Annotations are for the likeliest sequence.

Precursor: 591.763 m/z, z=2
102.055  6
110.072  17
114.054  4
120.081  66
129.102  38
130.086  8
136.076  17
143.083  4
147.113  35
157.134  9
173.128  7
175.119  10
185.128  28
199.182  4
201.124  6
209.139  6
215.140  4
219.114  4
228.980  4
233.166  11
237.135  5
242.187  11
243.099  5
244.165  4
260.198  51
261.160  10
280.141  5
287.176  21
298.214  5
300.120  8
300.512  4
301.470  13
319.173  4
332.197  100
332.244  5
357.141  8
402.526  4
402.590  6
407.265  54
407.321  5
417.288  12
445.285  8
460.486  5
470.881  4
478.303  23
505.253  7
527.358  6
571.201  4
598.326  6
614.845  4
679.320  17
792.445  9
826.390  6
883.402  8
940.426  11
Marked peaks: 175.119 y1, 319.173 y3, 505.253 y4, 679.320 y6, 826.390 y7, 883.402 y8, 940.426 y9, 114.054 b1, 243.099 b2, 300.120 b3, 357.141 b4, 102.055 imm E, 120.081 imm F
Best match: (ac)-AEGGFSSWGSR - 99%
Theoretical neutral mass: 1181.5102 Da
Explained intensity: 21%
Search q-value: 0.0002
Order not shown by the fragments: G9-S10

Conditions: organism=Sus scrofa domesticus. Protein cleavage by trypsin. Data were collected with HCD fragmentation on Q Exactive HF.